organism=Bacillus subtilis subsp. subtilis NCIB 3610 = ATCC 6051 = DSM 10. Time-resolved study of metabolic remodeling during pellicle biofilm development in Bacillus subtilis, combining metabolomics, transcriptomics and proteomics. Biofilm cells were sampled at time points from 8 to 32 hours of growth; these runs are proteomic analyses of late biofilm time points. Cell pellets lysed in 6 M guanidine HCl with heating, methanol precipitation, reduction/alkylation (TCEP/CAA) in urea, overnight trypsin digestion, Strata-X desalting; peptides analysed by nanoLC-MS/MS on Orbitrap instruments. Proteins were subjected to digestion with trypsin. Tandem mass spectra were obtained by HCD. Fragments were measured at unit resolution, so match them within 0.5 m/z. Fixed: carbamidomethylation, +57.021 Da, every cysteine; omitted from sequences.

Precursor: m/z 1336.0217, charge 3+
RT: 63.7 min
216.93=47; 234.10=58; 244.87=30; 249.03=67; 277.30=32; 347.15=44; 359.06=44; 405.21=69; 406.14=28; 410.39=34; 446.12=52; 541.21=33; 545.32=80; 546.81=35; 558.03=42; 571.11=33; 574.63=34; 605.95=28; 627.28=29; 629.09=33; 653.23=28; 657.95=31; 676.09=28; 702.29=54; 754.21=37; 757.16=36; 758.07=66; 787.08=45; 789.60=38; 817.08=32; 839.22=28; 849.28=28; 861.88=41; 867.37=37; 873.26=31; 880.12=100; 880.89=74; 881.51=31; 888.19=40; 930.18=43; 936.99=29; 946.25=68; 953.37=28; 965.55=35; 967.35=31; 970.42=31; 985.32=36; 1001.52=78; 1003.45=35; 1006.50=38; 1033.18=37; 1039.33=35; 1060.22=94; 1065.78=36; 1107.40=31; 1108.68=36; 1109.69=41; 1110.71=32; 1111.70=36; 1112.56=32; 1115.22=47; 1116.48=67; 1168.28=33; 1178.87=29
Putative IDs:
1. IYQLNKDEHIEEYTIPFSNVIESEIALDNQIISK | 90%
Elemental formula: C180H281N43O60
Theoretical neutral mass: 4005.0259 Da
Precursor error: +4.3 ppm
Matched intensity: 16%
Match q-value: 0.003
From protein: SPbeta prophage-derived uncharacterized membrane protein YomJ (yomJ, O31975)
Taxon: Bacillus subtilis
Observed mass: 4005.043 Da
Order not shown by the fragments: I1-Q3, L4-F17, S18-N19, V20-I25, A26-D28, N29-I31, S33-K34
Explained peaks: y2 234.10, a2 249.03, y3 347.15, b3 405.21, y6 702.29, y17++ 936.99, y9 1001.52, b19++ 1168.28